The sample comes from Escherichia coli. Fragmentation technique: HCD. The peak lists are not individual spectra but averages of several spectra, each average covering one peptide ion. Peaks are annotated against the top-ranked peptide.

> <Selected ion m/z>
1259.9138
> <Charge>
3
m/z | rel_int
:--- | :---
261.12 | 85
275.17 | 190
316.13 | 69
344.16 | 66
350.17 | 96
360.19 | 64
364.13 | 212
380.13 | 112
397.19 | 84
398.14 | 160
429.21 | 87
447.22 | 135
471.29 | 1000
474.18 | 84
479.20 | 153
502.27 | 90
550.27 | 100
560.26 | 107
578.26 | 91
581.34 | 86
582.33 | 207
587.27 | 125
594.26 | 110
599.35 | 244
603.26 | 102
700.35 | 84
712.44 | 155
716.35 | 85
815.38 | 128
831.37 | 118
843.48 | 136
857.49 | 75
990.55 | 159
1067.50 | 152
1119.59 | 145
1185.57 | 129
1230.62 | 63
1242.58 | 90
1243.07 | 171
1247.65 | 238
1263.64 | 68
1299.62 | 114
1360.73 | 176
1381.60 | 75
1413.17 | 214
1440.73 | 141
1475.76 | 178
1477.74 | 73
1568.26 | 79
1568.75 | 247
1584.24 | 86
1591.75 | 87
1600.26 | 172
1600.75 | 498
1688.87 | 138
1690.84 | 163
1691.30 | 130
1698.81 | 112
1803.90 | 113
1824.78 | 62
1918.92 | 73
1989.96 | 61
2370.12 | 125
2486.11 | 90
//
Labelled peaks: 275.17 [y3+ +GAK] | 471.29 [y5+ +PV] | 599.35 [y6+ +Q] | 712.44 [y7+ +I] | 843.48 [y8+ +M] | 990.55 [y9+ +F] | 1119.59 [y10+ +E] | 1247.65 [y11+ +Q] | 1360.73 [y12+ +I] | 1475.76 [y13+ +D] | 1688.87 [y15+ +NV] | 1803.90 [y16+ +N(deam)] | 1918.92 [y17+ +D] | 1989.96 [y18+ +A] | 2370.12 [y22+] | 1185.57 [y22++] | 1243.07 [y23++ +N(deam)] | 1299.62 [y24++ +I] | 1413.17 [y26++ +NI] | 1600.75 [y29++ +PMM(ox)] | 1698.81 [y31++ +PV] | 479.20 [b4+] | 578.26 [b5+ +V] | 582.33 [y6-NH3+] | 1230.62 [y11-NH3+] | 1568.75 [y29-CH4SO++] | 1591.75 [y29-H2O++] | 364.13 [b3-H2O+] | 560.26 [b5-H2O+] | 550.27 [a5+] | 316.13 [int(SMP)] | 603.26 [int(PMM(ox)NI)] | 716.35 [int(PMM(ox)NII)]
Ranking:
1) YSMPVPMM(ox)NIIN(deam)GGEHADN(deam)NVDIQEFMIQPVGAK - likely, 65%
2) YSMPVPMM(ox)NIIN(deam)GGEHADNN(deam)VDIQEFMIQPVGAK - unlikely, 30%
Positional isomers that this scan does not fully resolve.
Protein: Enolase (eno, P0A6P9)
Position in protein: 144-177